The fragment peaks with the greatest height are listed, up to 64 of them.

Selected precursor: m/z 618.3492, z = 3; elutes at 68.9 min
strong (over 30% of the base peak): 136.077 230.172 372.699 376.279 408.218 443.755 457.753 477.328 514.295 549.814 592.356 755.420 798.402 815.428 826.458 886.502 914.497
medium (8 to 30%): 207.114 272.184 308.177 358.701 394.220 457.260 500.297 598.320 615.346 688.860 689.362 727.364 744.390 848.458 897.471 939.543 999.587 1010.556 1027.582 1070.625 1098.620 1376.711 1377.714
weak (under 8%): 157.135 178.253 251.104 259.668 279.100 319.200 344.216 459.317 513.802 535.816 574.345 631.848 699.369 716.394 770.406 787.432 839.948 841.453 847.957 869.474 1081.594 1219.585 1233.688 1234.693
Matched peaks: 376.28 y1 +K[+229.1629], 477.33 y2 +T, 592.36 y3 +D, 755.42 y4 +Y, 826.46 y5 +A, 939.54 y6 +L, 344.22 b1 +[+229.1629]-N, 615.35 b3 +RD, 308.18 b3++, 744.39 b4 +E, 372.70 b4++, 815.43 b5 +A, 408.22 b5++, 914.50 b6 +V, 457.75 b6++, 1027.58 b7 +L, 514.30 b7++, 1098.62 b8 +A, 549.81 b8++, 1376.71 b10 +YD, 688.86 b10++, 459.32 y2-H2O, 574.35 y3-H2O, 598.32 b3-NH3, 727.36 b4-NH3, 798.40 b5-NH3, 897.47 b6-NH3, 1010.56 b7-NH3, 1081.59 b8-NH3, 716.39 a4, 787.43 a5, 886.50 a6, 999.59 a7, 1070.63 a8, 251.10 int YD-CO, 279.10 int YD, 136.08 imm Y, 230.17 whole tag, 689.36 b10++ isotope, 1377.71 b10 isotope
First choice: [+229.1629]-NRDEAVLAYDTK[+229.1629], 99%
Calculated monoisotopic mass: 1852.0096 Da
Cleavages seen: 10 of 11
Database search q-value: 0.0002
Observed mass: 1852.026 Da

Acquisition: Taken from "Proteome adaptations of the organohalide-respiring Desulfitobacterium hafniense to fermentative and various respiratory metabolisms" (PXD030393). Species: Desulfitobacterium hafniense DCB-2. Proteins were digested with trypsin. MS instrument: Orbitrap Fusion Lumos | fragmentation: HCD.